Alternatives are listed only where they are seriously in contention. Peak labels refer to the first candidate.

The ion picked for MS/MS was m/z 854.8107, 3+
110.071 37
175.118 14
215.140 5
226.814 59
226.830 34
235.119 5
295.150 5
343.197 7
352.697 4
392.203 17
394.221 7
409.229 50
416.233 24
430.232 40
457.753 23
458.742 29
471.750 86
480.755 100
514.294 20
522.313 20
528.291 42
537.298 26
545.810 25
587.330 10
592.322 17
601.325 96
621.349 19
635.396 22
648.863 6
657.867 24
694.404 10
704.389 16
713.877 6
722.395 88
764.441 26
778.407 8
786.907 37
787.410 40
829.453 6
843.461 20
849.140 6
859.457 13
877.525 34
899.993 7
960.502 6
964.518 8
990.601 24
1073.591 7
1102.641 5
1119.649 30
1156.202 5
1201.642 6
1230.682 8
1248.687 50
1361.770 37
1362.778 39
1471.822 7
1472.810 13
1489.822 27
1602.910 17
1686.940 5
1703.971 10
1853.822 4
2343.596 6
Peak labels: [(175.118, "y1"), (409.229, "y3"), (522.313, "y4"), (635.396, "y5"), (764.441, "y6"), (877.525, "y7"), (990.601, "y8"), (1119.649, "y9"), (1248.687, "y10"), (1361.770, "y11"), (1489.822, "y12"), (1602.910, "y13"), (1703.971, "y14"), (621.349, "b3"), (722.395, "b4"), (859.457, "b5"), (430.232, "b5²⁺"), (960.502, "b6"), (480.755, "b6²⁺"), (1073.591, "b7"), (537.298, "b7²⁺"), (1201.642, "b8"), (601.325, "b8²⁺"), (657.867, "b9²⁺"), (786.907, "b11²⁺"), (843.461, "b12²⁺"), (899.993, "b13²⁺"), (964.518, "b14²⁺"), (295.150, "y2-NH3"), (392.203, "y3-NH3"), (1230.682, "y10-H2O"), (1471.822, "y12-H2O"), (1472.810, "y12-NH3"), (1686.940, "y14-NH3"), (704.389, "b4-H2O"), (471.750, "b6-H2O²⁺"), (528.291, "b7-H2O²⁺"), (592.322, "b8-H2O²⁺"), (648.863, "b9-H2O²⁺"), (713.877, "b10-NH3²⁺"), (778.407, "b11-NH3²⁺"), (694.404, "a4"), (849.140, "precursor-NH3³⁺"), (215.140, "internal TL"), (235.119, "internal PH"), (343.197, "internal TLQ"), (110.071, "imm(H)"), (787.410, "b11²⁺ isotope"), (1362.778, "y11 isotope")]
Ranked matches: {"[+304.2071]-TTNTHTLQIEEILELLPHR": "very high, 99%"}
Modified residues: a TMTpro tag on the N-terminus; Theoretical neutral mass: 2561.4138 Da; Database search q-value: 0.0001; Observed mass: 2561.410 Da; Residues whose order the peaks leave open: T1-N3, P17-H18

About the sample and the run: The protein sample was treated with trypsin for digestion. Instrument | Orbitrap Fusion Lumos.